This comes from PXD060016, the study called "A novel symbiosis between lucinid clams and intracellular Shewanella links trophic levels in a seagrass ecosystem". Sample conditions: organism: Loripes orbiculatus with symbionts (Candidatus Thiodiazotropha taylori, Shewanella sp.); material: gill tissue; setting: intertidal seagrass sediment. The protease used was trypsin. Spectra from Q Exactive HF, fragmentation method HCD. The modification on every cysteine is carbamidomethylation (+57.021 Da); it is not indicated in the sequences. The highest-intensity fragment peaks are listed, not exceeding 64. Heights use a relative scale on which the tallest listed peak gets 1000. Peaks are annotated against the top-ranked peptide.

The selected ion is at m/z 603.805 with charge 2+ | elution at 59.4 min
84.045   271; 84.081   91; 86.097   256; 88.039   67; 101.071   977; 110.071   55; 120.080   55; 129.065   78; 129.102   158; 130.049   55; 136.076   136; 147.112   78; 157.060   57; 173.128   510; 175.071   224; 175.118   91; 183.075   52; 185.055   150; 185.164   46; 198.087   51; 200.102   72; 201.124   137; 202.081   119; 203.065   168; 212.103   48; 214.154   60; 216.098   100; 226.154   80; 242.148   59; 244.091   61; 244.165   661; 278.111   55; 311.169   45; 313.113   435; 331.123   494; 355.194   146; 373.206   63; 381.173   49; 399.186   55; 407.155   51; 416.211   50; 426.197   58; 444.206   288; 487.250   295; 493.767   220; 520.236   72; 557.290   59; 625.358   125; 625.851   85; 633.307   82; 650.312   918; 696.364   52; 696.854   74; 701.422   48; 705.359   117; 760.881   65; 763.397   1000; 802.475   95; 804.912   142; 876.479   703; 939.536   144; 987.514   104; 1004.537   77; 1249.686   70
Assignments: 147.112 [y1 +K] | 244.165 [y2 +P] | 373.206 [y3 +E] | 487.250 [y4 +N] | 650.312 [y5 +Y] | 763.397 [y6 +L] | 876.479 [y7 +L] | 1004.537 [y8 +Q] | 203.065 [b2 +DS] | 331.123 [b3 +Q] | 444.206 [b4 +L] | 557.290 [b5 +L] | 129.102 [y1-H2O] | 226.154 [y2-H2O] | 355.194 [y3-H2O] | 987.514 [y8-NH3] | 493.767 [y8-H2O²⁺] | 185.055 [b2-H2O] | 313.113 [b3-H2O] | 426.197 [b4-H2O] | 88.039 [a1] | 175.071 [a2] | 416.211 [a4] | 198.087 [internal-SQ-H2O] | 214.154 [internal-QL-CO] | 216.098 [internal-SQ] | 242.148 [internal-QL] | 244.091 [internal-NE] | 278.111 [internal-YN] | 407.155 [internal-YNE] | 520.236 [internal-LYNE] | 84.045 [imm(E-H2O)] | 84.081 [imm(K-NH3)] | 86.097 [imm(L/I)] | 101.071 [imm(Q)] | 136.076 [imm(Y)]
Best candidate: DSQLLYNEPK - 99%
PTMs: none | Molecular formula: C53H83N13O19 | Intensity explained: 77% | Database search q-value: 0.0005 | Observed mass: 1205.595 Da